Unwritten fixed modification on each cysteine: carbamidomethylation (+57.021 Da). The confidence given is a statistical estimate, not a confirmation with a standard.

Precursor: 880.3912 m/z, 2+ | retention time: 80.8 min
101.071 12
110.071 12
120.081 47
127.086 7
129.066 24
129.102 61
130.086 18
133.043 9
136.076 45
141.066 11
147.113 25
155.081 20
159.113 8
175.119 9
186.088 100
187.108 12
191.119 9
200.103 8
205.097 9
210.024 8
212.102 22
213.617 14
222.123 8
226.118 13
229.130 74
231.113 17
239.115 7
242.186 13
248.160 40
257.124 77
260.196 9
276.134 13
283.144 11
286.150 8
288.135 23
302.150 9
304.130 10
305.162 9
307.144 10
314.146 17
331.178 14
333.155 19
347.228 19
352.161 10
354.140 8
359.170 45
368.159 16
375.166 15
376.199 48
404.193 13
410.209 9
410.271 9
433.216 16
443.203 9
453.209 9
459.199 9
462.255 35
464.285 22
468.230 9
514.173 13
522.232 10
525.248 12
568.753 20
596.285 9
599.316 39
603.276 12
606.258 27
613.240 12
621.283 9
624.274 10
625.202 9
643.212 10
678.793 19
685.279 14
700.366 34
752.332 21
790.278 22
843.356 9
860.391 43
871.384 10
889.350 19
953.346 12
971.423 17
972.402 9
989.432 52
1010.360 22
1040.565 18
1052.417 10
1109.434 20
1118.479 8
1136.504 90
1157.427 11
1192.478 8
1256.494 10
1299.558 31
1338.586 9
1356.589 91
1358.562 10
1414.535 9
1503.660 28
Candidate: no reliable match

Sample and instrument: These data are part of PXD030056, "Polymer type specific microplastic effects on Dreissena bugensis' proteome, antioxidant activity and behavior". Sample from Dreissena rostriformis bugensis. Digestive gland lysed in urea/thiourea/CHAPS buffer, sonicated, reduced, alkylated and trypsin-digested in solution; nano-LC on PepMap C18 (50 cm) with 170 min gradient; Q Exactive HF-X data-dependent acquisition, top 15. Conditions of this sample: material: digestive gland. For digestion, trypsin was used. Run on Q Exactive HF-X.